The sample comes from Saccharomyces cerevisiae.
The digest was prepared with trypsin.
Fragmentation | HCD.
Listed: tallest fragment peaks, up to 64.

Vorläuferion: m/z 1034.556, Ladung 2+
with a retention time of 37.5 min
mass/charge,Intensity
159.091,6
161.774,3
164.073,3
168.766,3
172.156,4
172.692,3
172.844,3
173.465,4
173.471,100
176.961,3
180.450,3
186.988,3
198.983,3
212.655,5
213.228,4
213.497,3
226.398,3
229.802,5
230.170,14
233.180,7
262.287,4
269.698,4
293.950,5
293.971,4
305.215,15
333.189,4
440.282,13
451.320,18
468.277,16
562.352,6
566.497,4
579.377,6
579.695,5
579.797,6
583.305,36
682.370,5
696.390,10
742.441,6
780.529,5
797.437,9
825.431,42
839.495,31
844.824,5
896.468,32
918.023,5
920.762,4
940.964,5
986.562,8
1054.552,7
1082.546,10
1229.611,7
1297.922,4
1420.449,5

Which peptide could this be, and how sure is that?
[iTRAQ8plex]-YDLEAWFPYQK[iTRAQ8plex]
ID confidence: 99%
Also possible: nothing close

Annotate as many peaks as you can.
  451.320 y1
  579.377 y2
  742.441 y3
  839.495 y4
  986.562 y5
  468.277 b1
  583.305 b2
  696.390 b3
  825.431 b4
  896.468 b5
  1082.546 b6
  1229.611 b7
  562.352 y2-NH3
  440.282 a1
  797.437 a4
  1054.552 a6
  159.091 immonium W
  305.215 cleaved tag

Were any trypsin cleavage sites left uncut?
None present.

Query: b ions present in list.
b1, b2, b3, b4, b5, b6 and b7.

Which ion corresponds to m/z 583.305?
At m/z 583.305: b2, corresponding to the first 2 residues (YD), charge 1+.